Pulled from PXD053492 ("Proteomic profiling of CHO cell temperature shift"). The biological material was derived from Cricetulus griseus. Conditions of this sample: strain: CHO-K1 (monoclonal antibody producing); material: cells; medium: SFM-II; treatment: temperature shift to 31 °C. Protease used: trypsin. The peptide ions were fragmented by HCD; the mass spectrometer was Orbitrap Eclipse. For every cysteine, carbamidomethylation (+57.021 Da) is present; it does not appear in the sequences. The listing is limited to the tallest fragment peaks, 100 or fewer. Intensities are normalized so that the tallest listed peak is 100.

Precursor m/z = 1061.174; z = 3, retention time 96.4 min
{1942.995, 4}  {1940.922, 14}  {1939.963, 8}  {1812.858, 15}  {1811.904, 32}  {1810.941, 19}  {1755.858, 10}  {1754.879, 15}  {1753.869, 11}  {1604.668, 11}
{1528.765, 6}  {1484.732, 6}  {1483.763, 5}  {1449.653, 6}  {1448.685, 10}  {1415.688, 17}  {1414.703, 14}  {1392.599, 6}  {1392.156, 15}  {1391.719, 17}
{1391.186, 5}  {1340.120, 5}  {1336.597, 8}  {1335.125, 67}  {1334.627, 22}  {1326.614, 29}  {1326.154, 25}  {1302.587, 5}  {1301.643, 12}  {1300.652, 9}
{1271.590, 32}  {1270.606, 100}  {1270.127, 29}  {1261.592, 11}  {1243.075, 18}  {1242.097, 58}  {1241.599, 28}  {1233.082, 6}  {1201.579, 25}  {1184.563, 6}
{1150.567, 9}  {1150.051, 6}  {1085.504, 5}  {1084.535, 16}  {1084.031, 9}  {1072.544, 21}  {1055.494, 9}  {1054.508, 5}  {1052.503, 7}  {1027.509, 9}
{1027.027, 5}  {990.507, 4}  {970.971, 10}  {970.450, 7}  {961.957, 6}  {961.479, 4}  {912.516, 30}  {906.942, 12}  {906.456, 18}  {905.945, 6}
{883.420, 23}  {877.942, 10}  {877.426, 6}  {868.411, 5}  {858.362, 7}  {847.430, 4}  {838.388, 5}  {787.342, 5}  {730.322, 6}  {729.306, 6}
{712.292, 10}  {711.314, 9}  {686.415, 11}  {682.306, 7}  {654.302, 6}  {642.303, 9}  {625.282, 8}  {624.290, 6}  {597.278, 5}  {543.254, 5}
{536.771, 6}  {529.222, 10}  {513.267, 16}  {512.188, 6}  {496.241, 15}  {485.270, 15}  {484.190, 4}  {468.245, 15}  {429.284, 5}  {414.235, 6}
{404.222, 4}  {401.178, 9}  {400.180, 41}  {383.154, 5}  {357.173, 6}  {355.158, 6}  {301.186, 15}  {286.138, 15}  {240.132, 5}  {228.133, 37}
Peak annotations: internal-IN = 228.133, b3 = 286.138, y3 = 301.186, b4-NH3 = 383.154, b4 = 400.180, y4 = 429.284, a5 = 485.270, b5-NH3 = 496.241, b5 = 513.267, y10^2+ = 536.771, b6-H2O = 624.290, b6-NH3 = 625.282, b6 = 642.303, b7-NH3 = 682.306, y7 = 686.415, y16^2+ = 877.942, b9 = 883.420, y17^2+ = 906.456, y9 = 912.516, y18-H2O^2+ = 961.957, y18^2+ = 970.971, y19^2+ = 1027.509, parent-NH3^3+ = 1055.494, y10 = 1072.544, y20^2+ = 1084.535, y21^2+ = 1150.051, y11-NH3 = 1184.563, y11 = 1201.579, y23-H2O^2+ = 1233.082, b12 = 1241.599, y23^2+ = 1242.097, y24-H2O^2+ = 1261.592, y24^2+ = 1270.606, y12 = 1300.652, y25-NH3^2+ = 1326.614, y25^2+ = 1335.125, y13 = 1415.688, y27^2+ = 1448.685, y14 = 1528.765, y16 = 1754.879, y17 = 1811.904, y18 = 1940.922
Peptide: GDINIEGPSMNIEGPELN[Deamidated]VECPEGSLKGPK
Reliability: high, 95%
Modified residues: deamidation on N18
Calculated monoisotopic mass: 3180.4955 Da
Share of listed intensity explained: 60%
Cleavages seen: 20 of 29
Neutral mass: 3180.500 Da